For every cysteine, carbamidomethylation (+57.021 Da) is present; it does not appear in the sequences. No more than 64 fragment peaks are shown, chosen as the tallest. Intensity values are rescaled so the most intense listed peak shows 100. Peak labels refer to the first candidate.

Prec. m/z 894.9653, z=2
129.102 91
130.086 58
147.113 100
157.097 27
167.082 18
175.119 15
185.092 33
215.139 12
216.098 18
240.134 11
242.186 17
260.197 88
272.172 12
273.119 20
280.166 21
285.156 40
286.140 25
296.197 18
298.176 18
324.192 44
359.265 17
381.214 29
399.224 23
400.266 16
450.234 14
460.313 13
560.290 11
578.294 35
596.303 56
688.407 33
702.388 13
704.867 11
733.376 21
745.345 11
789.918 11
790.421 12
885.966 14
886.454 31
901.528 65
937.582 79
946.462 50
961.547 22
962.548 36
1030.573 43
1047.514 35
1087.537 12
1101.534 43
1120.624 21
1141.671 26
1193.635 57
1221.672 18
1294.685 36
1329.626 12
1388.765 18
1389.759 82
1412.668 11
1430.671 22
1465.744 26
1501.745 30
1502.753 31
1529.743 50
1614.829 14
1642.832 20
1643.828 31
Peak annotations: y1-H2O+ at 129.102, y1-NH3+ at 130.086, y1+ at 147.113, internal NT at 216.098, y2-H2O+ at 242.186, y2+ at 260.197, internal GNT at 273.119, internal IGN at 285.156, a3+ at 296.197, b3+ at 324.192, y3+ at 359.265, b4+ at 381.214, y4+ at 460.313, b6-H2O+ at 578.294, b6+ at 596.303, y6+ at 688.407, y12++ at 704.867, y13++ at 733.376, y14++ at 789.918, y14++ isotope at 790.421, precursor-H2O++ at 885.966, precursor-NH3++ at 886.454, y8+ at 901.528, y9+ at 1030.573, b10+ at 1101.534, y10+ at 1193.635, y11+ at 1294.685, b12+ at 1329.626, b13-H2O+ at 1412.668, b13+ at 1430.671, y13+ at 1465.744, a14+ at 1501.745, a14+ isotope at 1502.753, b14+ at 1529.743, a15+ at 1614.829, b15+ at 1642.832, b15+ isotope at 1643.828
Ranked matches:
1) [Gln->pyro-Glu]-QVIGNTYEGRPMTVLK (99%)
Modified residues: cyclisation to pyroglutamate on the N-terminus; Molecular formula: C79H129N21O24S; Calculated mass: 1787.9240 Da; Error: -4.4 ppm; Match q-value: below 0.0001; Precursor neutral mass: 1787.916 Da

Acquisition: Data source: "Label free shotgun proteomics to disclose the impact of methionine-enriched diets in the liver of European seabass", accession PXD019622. Sample from Dicentrarchus labrax. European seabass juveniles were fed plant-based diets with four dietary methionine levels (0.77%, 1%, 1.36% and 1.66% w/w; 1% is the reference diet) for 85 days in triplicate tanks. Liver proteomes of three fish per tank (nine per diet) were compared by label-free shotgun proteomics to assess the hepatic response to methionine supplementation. Recorded for this sample: material: liver; time: 85 days of feeding. Proteins were subjected to digestion with trypsin. Instrument: Q Exactive.